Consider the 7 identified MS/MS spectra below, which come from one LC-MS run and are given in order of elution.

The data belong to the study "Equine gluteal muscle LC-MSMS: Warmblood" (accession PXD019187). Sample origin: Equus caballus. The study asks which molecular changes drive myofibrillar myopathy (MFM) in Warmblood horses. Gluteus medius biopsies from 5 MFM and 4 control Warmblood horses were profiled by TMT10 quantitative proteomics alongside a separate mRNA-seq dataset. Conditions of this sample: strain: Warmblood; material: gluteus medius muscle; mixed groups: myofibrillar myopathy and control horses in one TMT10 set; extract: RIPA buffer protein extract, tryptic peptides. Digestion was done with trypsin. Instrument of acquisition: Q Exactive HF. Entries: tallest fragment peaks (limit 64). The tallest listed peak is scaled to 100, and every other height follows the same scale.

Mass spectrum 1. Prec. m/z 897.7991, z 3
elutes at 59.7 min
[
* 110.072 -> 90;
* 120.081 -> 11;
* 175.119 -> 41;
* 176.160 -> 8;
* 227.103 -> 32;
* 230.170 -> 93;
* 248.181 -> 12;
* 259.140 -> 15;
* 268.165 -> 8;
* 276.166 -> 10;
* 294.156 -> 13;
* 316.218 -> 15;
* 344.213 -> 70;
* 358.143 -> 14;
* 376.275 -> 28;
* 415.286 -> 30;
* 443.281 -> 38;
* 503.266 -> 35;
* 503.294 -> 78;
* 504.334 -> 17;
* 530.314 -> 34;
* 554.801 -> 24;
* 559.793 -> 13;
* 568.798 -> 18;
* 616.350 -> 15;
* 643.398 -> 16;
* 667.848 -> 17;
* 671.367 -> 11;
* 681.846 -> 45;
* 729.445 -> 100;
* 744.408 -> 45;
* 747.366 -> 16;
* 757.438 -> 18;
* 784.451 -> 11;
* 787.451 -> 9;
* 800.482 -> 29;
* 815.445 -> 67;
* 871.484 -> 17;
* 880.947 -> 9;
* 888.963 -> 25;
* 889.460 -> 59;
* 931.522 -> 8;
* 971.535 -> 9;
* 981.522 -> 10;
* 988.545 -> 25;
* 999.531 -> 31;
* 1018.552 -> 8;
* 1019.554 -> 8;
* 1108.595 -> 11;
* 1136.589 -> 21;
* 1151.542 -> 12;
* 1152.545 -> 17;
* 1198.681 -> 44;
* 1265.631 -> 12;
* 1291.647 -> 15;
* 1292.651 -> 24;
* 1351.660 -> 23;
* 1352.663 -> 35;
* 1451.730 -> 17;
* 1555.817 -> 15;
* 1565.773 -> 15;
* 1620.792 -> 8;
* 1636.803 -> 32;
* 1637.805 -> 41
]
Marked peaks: 110.072 immonium H, 227.103 internal PE, 230.170 cleaved tag, 268.165 internal PLG, 358.143 internal PEM, 376.275 y1, 503.266 b3, 504.334 y2, 559.793 b9-H2O^2, 568.798 b9^2, 616.350 b4, 681.846 b11^2, 729.445 y4, 744.408 b5, 747.366 b12^2, 787.451 a6, 800.482 y5, 815.445 b6, 880.947 b15^2, 931.522 y6, 971.535 a8, 981.522 b8-H2O, 988.545 y7, 999.531 b8, 1108.595 a9, 1136.589 b9, 1198.681 y9, 1555.817 y12
Candidate peptides: {"[TMT6plex]-GTDLQAPSHPEMPLGMAPQQK[TMT6plex]": "99%"}
Modifications: a TMT 6/10/11-plex tag on the N-terminus and a TMT 6/10/11-plex tag on K21
Calculated mass: 2690.3926 Da
Source protein: Muscular LMNA interacting protein (MLIP, F7DV91)
Location: 181-201
Likely also present: [TMT6plex]-NVSLNNFSADQVTR, 2+, precursor 897.46. Ions: 175.119 y1, 276.166 y2, 443.281 b2, 503.294 y4, 530.314 b3, 643.398 b4, 757.438 b5, 871.484 b6, 1018.552 b7, 1151.542 y10, 1291.647 b10, 1351.660 y12

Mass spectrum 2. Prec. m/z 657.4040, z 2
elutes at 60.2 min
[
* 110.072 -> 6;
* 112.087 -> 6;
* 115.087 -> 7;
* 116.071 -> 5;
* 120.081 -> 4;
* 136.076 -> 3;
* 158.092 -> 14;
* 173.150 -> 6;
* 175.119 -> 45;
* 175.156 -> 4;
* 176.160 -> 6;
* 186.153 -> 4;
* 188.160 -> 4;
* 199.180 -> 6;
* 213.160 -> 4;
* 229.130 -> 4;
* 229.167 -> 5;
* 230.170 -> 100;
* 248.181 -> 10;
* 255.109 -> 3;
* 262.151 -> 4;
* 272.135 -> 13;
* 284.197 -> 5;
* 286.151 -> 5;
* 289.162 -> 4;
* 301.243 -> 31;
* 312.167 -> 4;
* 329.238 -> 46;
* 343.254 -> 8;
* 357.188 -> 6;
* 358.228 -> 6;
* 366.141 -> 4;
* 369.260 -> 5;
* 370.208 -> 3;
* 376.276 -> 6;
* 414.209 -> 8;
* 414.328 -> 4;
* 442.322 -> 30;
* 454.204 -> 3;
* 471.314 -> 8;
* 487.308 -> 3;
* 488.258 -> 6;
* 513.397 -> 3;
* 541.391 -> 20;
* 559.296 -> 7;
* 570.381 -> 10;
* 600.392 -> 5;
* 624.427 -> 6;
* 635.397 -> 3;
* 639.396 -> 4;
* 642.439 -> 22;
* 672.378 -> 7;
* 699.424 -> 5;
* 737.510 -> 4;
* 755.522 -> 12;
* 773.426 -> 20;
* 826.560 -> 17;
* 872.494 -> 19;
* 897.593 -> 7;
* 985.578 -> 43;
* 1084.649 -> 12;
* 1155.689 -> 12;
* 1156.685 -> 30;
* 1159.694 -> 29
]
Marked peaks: 112.087 immonium R-NH3, 158.092 y1-NH3, 175.119 y1, 213.160 internal LV, 230.170 cleaved tag, 272.135 y2-NH3, 289.162 y2, 301.243 a1, 329.238 b1, 414.328 a2, 442.322 b2, 488.258 y4, 513.397 a3, 541.391 b3, 559.296 y5, 624.427 b4-H2O, 642.439 b4, 672.378 y6, 737.510 b5-H2O, 755.522 b5, 773.426 y7, 826.560 b6, 872.494 y8, 897.593 b7, 985.578 y9
Candidate peptides: {"[TMT6plex]-VLVTLAAQNR": "99%"}
Modifications: a TMT 6/10/11-plex tag on the N-terminus
Calculated mass: 1312.8030 Da
Source protein: FAST kinase domain-containing protein 4 (TBRG4, A0A9L0SQT2)
Location: 262-271

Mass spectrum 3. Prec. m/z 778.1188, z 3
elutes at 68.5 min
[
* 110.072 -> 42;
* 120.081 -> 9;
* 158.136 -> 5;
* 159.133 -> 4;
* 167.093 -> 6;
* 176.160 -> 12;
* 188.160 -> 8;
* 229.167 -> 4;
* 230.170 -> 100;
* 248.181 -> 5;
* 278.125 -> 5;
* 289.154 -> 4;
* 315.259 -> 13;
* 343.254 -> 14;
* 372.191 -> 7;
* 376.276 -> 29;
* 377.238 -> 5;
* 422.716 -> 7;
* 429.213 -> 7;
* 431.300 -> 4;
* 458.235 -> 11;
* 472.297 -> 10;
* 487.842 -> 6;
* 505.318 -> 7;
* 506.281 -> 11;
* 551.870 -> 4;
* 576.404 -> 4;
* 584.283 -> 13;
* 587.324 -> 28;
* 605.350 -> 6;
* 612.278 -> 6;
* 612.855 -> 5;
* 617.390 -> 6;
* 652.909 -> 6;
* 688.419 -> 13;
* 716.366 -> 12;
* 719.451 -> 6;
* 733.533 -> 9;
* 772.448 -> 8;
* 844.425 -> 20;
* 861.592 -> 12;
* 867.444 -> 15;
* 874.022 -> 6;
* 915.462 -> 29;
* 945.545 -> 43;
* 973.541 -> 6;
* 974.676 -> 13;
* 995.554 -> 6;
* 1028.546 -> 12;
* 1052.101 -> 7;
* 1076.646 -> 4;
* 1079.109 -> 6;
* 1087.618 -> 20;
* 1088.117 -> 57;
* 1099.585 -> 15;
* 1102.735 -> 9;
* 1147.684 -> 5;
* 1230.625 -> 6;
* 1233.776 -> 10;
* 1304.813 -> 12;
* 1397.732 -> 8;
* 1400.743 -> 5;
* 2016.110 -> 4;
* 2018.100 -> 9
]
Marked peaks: 230.170 cleaved tag, 315.259 a1, 343.254 b1, 376.276 y1, 431.300 y3^2, 472.297 b2, 487.842 y4^2, 551.870 y5^2, 587.324 b3, 617.390 y6^2, 652.909 y7^2, 716.366 b4, 733.533 y2, 772.448 precursor-NH3^3, 844.425 b5, 861.592 y3, 915.462 b6, 974.676 y4, 995.554 y13^2, 1028.546 b7, 1099.585 b8, 1102.735 y5, 1230.625 b9, 1233.776 y6, 1304.813 y7
Candidate peptides: {"[TMT6plex]-IEDEQALAMQLQK[TMT6plex]K[TMT6plex]": "99%"}
Modifications: a TMT 6/10/11-plex tag on the N-terminus, a TMT 6/10/11-plex tag on K13 and a TMT 6/10/11-plex tag on K14
Calculated mass: 2331.3441 Da
Source protein: Myosin-1 (MYH1, Q8MJV0)
Location: 1097-1110

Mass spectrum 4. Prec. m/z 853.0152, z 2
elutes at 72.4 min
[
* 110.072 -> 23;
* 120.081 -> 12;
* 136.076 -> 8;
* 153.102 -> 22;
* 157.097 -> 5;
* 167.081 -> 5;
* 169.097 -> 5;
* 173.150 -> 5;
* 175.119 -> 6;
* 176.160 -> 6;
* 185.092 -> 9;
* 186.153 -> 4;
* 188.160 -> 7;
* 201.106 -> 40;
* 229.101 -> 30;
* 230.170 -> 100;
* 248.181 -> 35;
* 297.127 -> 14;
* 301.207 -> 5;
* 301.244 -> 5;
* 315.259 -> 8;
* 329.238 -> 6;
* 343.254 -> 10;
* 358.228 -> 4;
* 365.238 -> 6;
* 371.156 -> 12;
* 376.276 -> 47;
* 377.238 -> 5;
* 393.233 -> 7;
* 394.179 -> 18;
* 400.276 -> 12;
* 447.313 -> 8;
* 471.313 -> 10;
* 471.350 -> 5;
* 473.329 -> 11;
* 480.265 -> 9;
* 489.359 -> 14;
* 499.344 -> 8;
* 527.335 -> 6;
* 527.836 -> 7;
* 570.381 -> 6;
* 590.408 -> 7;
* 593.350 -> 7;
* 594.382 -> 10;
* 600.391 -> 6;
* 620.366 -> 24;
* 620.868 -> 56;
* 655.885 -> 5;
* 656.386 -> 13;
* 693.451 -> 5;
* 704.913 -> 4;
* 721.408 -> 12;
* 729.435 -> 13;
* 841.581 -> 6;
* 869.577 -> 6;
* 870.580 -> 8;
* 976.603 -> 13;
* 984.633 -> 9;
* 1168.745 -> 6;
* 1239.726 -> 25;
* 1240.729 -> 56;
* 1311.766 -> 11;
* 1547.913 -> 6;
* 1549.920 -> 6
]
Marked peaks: 120.081 immonium F, 230.170 cleaved tag, 315.259 a1, 343.254 b1, 376.276 y1, 400.276 b2, 447.313 y2, 471.350 a3, 499.344 b3, 594.382 y3, 600.391 b4, 693.451 y4, 729.435 b5, 976.603 y7
Candidate peptides: {"[TMT6plex]-LGVTEPSVVFAK[TMT6plex]": "99%"}
Modifications: a TMT 6/10/11-plex tag on the N-terminus and a TMT 6/10/11-plex tag on K12
Calculated mass: 1704.0228 Da
Source protein: Obscurin (OBSCN, A0A9L0SKN7)
Location: 1246-1257

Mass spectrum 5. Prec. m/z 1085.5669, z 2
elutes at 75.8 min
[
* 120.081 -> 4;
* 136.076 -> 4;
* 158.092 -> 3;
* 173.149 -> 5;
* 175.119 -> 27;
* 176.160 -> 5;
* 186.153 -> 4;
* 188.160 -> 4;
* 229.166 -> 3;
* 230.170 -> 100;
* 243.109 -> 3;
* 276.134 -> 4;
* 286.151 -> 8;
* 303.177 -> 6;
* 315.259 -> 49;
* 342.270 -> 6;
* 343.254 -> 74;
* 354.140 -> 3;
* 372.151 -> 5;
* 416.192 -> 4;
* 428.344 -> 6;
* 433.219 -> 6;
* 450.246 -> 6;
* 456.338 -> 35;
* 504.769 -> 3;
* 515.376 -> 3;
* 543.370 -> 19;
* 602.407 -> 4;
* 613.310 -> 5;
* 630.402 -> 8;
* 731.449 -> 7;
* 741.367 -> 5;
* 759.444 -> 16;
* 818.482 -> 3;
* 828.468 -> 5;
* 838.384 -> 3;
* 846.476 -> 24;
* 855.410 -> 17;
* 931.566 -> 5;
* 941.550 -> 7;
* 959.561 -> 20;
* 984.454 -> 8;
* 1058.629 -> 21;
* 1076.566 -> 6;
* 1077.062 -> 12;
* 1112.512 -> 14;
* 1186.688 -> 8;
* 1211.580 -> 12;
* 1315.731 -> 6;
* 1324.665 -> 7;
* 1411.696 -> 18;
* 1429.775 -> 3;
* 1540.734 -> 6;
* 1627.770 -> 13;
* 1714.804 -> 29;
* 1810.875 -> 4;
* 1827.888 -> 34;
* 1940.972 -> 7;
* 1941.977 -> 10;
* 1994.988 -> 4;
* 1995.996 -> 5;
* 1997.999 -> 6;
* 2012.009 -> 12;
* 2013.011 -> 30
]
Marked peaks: 120.081 immonium F, 136.076 immonium Y, 158.092 y1-NH3, 175.119 y1, 230.170 cleaved tag, 243.109 internal NQ, 276.134 internal FQ, 286.151 y2-NH3, 303.177 y2, 315.259 a1, 343.254 b1, 354.140 internal QEN-H2O, 372.151 internal QEN, 428.344 a2, 433.219 y3-NH3, 450.246 y3, 456.338 b2, 515.376 a3, 543.370 b3, 602.407 a4, 613.310 y4, 630.402 b4, 731.449 a5, 741.367 y5, 759.444 b5, 818.482 a6, 828.468 b6-H2O, 838.384 y6-NH3, 846.476 b6, 855.410 y6, 931.566 a7, 941.550 b7-H2O, 959.561 b7, 984.454 y7, 1058.629 b8, 1076.566 precursor-H2O^2, 1077.062 precursor-NH3^2, 1112.512 y8, 1186.688 b9, 1211.580 y9, 1315.731 b10, 1324.665 y10, 1411.696 y11, 1429.775 b11, 1540.734 y12, 1627.770 y13, 1714.804 y14, 1810.875 y15-NH3, 1827.888 y15
Candidate peptides: {"[TMT6plex]-ILSSESLVQENQYFQR": "99%"}
Modifications: a TMT 6/10/11-plex tag on the N-terminus
Calculated mass: 2169.1269 Da
Source protein: Peptidyl arginine deiminase 2 (PADI2, F6ZCA4)
Location: 531-546

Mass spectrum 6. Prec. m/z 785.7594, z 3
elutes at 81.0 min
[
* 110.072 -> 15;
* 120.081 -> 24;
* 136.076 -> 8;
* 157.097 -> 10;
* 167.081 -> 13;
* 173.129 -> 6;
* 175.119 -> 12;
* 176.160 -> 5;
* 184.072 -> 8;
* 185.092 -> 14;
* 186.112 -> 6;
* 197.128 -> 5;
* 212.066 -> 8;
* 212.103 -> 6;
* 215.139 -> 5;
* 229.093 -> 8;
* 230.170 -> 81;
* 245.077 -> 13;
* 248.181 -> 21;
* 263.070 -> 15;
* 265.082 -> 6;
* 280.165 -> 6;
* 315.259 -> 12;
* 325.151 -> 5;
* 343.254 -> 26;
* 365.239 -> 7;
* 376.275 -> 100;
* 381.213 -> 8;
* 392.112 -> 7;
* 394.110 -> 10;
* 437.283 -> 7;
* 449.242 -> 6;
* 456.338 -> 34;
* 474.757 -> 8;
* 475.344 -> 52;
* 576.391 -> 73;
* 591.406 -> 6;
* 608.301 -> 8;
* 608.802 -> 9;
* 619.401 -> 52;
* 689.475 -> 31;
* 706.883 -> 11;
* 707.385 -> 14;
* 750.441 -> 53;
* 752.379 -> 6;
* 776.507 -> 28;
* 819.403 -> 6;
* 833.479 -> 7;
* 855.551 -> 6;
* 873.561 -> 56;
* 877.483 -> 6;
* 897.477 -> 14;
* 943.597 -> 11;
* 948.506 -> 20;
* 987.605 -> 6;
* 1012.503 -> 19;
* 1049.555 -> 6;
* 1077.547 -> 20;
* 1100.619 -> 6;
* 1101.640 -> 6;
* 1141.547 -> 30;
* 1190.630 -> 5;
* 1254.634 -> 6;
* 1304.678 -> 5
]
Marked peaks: 136.076 immonium Y, 157.097 internal PS-CO, 167.081 internal PS-H2O, 185.092 internal PS, 197.128 internal LT-H2O, 212.103 internal NP, 215.139 internal LT, 229.093 internal NN, 230.170 cleaved tag, 245.077 internal DE, 263.070 internal M[Oxidation]D, 315.259 a1, 343.254 b1, 376.275 y1, 392.112 internal M[Oxidation]DE, 394.110 internal MM[Oxidation]D, 437.283 y6^2, 456.338 b2, 475.344 y2, 576.391 y3, 591.406 a3, 619.401 b3, 689.475 y4, 750.441 b4, 776.507 y5, 833.479 b5-CH4SO, 855.551 y6-H2O, 873.561 y6, 897.477 b5, 948.506 b6-CH4SO, 987.605 y7, 1012.503 b6, 1077.547 b7-CH4SO, 1101.640 y8, 1141.547 b7, 1190.630 b8-CH4SO, 1254.634 b8, 1304.678 b9-CH4SO
Candidate peptides: {"[TMT6plex]-ILYMM[Oxidation]DEINNPSLTVK[TMT6plex]": "98%"}
Modifications: a TMT 6/10/11-plex tag on the N-terminus, oxidation on M5 and a TMT 6/10/11-plex tag on K16
Calculated mass: 2354.2631 Da

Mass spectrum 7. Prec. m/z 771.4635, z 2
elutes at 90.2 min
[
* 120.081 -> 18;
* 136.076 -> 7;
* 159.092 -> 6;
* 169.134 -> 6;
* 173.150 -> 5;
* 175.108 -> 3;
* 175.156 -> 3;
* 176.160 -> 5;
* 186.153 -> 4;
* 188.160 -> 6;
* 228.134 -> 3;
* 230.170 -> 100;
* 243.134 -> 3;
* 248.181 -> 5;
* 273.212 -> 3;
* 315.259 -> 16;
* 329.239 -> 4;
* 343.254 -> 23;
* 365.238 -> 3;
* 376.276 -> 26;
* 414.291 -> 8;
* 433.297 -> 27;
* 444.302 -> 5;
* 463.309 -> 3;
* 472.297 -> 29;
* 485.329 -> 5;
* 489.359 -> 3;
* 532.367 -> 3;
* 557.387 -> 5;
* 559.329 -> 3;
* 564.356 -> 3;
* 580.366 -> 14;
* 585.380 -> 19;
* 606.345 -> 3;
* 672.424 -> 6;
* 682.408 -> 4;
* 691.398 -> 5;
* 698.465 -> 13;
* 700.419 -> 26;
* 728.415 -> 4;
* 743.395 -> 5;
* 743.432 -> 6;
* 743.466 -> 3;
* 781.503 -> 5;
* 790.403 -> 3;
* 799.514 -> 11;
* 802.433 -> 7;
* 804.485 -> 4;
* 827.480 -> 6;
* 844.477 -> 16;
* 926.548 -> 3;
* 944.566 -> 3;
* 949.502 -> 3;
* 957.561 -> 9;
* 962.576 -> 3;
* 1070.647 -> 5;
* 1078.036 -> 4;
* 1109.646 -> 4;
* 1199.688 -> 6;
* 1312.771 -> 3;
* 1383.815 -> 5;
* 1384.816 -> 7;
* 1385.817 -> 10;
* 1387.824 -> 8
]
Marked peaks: 120.081 immonium F, 136.076 immonium Y, 230.170 cleaved tag, 243.134 internal EL, 315.259 a1, 343.254 b1, 376.276 y1, 433.297 y2, 444.302 a2, 472.297 b2, 557.387 a3, 580.366 y3, 585.380 b3, 698.465 b4, 743.432 y4, 781.503 b5-H2O, 799.514 b5, 844.477 y5, 944.566 b6-H2O, 957.561 y6, 962.576 b6, 1070.647 y7, 1109.646 b7, 1199.688 y8
Candidate peptides: {"[TMT6plex]-IELLTYFGK[TMT6plex]": "99%"}
Modifications: a TMT 6/10/11-plex tag on the N-terminus and a TMT 6/10/11-plex tag on K9
Calculated mass: 1540.9271 Da
Source protein: 2',3'-cyclic-nucleotide 3'-phosphodiesterase (CNP, A0A5F5PLR4)
Location: 267-275